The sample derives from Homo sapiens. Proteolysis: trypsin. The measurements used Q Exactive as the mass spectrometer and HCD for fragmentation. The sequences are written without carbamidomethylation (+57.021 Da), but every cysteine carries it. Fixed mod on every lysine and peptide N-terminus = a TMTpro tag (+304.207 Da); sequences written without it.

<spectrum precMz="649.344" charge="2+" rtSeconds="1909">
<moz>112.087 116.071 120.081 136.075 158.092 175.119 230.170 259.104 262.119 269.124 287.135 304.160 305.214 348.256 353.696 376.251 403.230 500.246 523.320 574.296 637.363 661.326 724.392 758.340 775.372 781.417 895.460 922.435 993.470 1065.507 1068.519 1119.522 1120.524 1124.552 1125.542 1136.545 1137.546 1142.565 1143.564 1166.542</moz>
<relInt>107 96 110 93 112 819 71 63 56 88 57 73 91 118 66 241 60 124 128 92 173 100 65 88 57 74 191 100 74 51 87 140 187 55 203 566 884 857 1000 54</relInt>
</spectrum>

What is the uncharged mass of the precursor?
Subtract 1.00728 from the m/z and multiply the result by 2: 1296.673 Da.

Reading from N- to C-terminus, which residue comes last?
That is arginine (R).

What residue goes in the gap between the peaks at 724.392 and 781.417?
Difference 57.025, in line with glycine (G) (residue mass 57.021).

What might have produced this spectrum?
1. AFNSGNVER (almost certain, 99%)

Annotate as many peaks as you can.
175.119	y1
304.160	y2
403.230	y3
574.296	y5
661.326	y6
775.372	y7
922.435	y8
376.251	b1
523.320	b2
637.363	b3
724.392	b4
781.417	b5
895.460	b6
158.092	y1-NH3
287.135	y2-NH3
500.246	y4-NH3
758.340	y7-NH3
348.256	a1
259.104	internal-NSG
112.087	Imm-R-NH3
120.081	Imm-F
305.214	intact tag

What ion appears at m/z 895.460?
m/z 895.460 is assigned as b6, that is, the first 6 residues (AFNSGN), charge 1+.

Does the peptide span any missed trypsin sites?
None were missed.